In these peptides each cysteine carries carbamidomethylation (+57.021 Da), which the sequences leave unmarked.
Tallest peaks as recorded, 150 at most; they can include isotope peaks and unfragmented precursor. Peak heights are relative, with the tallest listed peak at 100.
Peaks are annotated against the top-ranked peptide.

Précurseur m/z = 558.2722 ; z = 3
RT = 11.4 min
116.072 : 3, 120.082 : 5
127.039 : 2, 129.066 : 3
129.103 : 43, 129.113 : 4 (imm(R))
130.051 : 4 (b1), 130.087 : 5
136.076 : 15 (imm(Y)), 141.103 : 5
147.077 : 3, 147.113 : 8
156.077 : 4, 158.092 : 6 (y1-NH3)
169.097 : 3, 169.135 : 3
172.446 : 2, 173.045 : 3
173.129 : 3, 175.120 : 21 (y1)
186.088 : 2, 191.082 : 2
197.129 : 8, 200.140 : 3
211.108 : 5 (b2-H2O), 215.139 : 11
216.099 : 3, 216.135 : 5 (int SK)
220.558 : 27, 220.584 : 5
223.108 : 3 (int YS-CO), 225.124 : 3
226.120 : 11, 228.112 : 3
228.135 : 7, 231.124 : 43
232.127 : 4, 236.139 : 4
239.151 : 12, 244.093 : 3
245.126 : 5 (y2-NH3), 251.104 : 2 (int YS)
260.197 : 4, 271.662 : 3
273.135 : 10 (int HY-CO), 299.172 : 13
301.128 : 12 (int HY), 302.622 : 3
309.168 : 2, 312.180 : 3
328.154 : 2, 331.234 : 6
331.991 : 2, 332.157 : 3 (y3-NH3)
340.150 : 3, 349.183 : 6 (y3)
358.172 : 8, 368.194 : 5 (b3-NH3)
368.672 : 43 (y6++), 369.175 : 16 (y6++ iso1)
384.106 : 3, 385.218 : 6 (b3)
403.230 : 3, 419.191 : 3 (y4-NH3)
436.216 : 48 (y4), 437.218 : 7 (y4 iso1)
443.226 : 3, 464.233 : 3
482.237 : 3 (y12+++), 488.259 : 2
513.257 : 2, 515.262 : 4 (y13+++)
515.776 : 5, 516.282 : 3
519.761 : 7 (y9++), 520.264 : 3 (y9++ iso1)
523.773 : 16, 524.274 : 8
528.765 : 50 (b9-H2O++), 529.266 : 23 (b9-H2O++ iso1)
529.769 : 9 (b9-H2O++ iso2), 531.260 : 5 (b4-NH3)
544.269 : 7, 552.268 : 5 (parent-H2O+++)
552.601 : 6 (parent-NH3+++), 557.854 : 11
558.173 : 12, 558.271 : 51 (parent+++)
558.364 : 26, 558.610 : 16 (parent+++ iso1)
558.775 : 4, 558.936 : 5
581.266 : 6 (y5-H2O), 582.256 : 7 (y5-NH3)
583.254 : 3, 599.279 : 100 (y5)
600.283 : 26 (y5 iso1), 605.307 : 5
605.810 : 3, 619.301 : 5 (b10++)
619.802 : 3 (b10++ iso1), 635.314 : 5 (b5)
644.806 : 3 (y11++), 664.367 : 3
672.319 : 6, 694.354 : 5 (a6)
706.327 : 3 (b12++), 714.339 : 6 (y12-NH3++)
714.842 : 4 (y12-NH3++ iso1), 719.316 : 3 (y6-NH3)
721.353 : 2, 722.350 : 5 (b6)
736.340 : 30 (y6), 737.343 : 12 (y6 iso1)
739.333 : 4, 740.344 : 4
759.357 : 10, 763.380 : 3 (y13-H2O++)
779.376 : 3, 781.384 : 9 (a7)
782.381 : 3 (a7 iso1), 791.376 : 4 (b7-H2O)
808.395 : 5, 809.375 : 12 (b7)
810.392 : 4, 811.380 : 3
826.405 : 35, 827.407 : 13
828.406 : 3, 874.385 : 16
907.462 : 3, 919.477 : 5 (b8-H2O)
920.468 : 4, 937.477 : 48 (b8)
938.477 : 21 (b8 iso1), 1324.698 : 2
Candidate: [Acetyl]-SVRYSSSKHYSSSR
Posterior probability: 99%
Modifications: acetylation on the N-terminus
Formula: C70H109N23O25
Monoisotopic mass: 1671.7965 Da
Precursor error: -1.0 ppm
Cleavages seen: 12 of 13
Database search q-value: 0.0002
From protein: Keratin, type I cytoskeletal 10 (KRT10, P13645)
Residues: 2-15

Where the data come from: Sample from Plasmodium falciparum 3D7. Experimental condition: genotype: episomal PfRbx1-myc expression; treatment: Myc-Trap immunoprecipitation; extract: anti-Myc immunoprecipitate eluate. Protein cleavage by trypsin. Acquired on Q Exactive HF with HCD.